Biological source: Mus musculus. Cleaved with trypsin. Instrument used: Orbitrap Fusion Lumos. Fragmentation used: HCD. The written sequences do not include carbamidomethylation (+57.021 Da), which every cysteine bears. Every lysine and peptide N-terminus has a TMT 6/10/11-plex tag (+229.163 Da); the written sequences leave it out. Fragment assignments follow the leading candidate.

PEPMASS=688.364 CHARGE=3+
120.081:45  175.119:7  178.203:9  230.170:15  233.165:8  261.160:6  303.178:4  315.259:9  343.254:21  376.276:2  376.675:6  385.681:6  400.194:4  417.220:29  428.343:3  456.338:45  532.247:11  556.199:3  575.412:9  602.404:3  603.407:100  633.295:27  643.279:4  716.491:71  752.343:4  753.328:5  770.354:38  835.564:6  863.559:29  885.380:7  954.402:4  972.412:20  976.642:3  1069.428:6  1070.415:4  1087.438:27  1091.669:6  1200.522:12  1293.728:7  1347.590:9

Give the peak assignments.
y1 (175.12) | y2 (303.18) | y3 (417.22) | y4 (532.25) | y5 (633.30) | y6 (770.35) | y6²⁺ (385.68) | y7 (885.38) | y8 (972.41) | y9 (1087.44) | y10 (1200.52) | y11 (1347.59) | b1 (343.25) | b2 (456.34) | b3 (603.41) | b4 (716.49) | b5 (863.56) | b6 (976.64) | b7 (1091.67) | b9 (1293.73) | y3-NH3 (400.19) | y6-H2O (752.34) | y6-NH3 (753.33) | y6-H2O²⁺ (376.68) | y8-H2O (954.40) | y9-H2O (1069.43) | y9-NH3 (1070.42) | a1 (315.26) | a2 (428.34) | a3 (575.41) | a5 (835.56) | int(LF-CO) (233.17) | int(LF) (261.16) | F immonium (120.08) | whole tag (230.17)

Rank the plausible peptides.
ILFIFIDSDHTDNQR
Conf.: secure, 99%

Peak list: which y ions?
y1, y2, y3, y4, y5, y6, y7, y8, y9, y10 and y11.

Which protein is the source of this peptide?
Protein disulfide-isomerase (P4hb, P09103), residues 288 to 302.